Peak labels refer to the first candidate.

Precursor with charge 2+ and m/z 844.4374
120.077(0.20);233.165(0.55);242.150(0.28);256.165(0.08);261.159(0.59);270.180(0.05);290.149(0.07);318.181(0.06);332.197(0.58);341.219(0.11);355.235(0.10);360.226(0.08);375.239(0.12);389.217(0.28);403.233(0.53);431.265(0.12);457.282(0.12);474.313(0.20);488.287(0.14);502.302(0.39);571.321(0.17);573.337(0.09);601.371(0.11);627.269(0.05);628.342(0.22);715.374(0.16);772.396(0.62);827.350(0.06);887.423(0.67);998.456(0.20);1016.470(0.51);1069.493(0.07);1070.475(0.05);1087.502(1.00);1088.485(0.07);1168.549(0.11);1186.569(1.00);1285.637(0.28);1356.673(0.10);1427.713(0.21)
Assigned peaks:
ion	m/z
y3	360.226
y5	571.321
y6	628.342
y7	715.374
y8	772.396
y9	887.423
y10	1016.470
y11	1087.502
y12	1186.569
y13	1285.637
y14	1356.673
b2	261.159
b3	332.197
b4	403.233
b5	502.302
b6	601.371
b15	1427.713
y10-H2O	998.456
y11-H2O	1069.493
y11-NH3	1070.475
y12-H2O	1168.549
a2	233.165
a4	375.239
internal-AAV	242.150
internal-IAA	256.165
internal-AVV	270.180
internal-AAVV	341.219
internal-IAAV	355.235
Best candidate: FIAAVVAEN[+0.9840]GSGPNVNK, 99%
Matched intensity: 86%
Bonds covered: 13 of 16
Species: Sordaria macrospora

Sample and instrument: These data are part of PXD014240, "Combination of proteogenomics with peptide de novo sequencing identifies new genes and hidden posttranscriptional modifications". Organism of origin: Sordaria macrospora. Sample conditions: strain: R19027 (wild type); genotype: wild type; genome: PRJNA391581; material: mycelium; time: 7 days; medium: BMM liquid medium; method: trypsin digestion, pH 8. The digesting enzyme was trypsin.